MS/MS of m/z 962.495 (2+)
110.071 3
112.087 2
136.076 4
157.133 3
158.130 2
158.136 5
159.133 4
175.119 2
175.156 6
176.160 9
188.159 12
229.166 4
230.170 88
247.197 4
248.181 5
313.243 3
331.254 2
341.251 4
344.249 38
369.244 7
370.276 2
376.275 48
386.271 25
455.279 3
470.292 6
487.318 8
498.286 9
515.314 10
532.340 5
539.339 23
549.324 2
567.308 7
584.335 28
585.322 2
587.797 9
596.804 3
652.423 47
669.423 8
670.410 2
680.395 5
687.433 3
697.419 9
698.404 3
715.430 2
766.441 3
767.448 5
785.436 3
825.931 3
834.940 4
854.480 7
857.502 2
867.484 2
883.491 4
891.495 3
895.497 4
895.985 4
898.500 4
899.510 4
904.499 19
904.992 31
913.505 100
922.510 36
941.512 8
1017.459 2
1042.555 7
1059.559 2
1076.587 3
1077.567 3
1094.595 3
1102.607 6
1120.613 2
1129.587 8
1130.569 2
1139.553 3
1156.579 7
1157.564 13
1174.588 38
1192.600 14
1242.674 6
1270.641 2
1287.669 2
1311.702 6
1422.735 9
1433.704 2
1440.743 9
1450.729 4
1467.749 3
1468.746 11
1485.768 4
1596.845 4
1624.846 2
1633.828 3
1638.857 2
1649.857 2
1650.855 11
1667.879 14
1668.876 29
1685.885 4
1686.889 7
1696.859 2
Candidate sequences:
  [TMT6plex]-RES[Phospho]LSTSSDLYK[TMT6plex]	0.70
  [TMT6plex]-RESLS[Phospho]TSSDLYK[TMT6plex]	0.25
The fragments leave the site open.
From protein: Pumilio homolog 2 (PUM2, Q8TB72) | Residues: 585-596 | Organism: Homo sapiens
Ion assignments (best match):
913.505  prec-H3PO4^2
230.170  whole tag
376.275  y1
652.423  y3
1174.588  b9-H3PO4
584.335  b3-H3PO4
386.271  b1
539.339  y2
515.314  b2
1440.743  y11-H3PO4
587.797  b9-H3PO4^2
498.286  b2-NH3
697.419  b4-H3PO4
1129.587  y8
487.318  a2
941.512  y6
1042.555  y7
854.480  y5
1311.702  y10-H3PO4
1242.674  y9
767.448  y4
1450.729  b11-H3PO4
136.076  immonium Y
112.087  immonium R-NH3
1059.559  b8-H3PO4
1287.669  b10-H3PO4

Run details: Sample: Homo sapiens. Sample conditions: strain: KKU-213; material: biliary tract cancer cells; extract: IMAC phosphopeptide enrichment. enzyme=trypsin. The mass spectrometer was Q Exactive.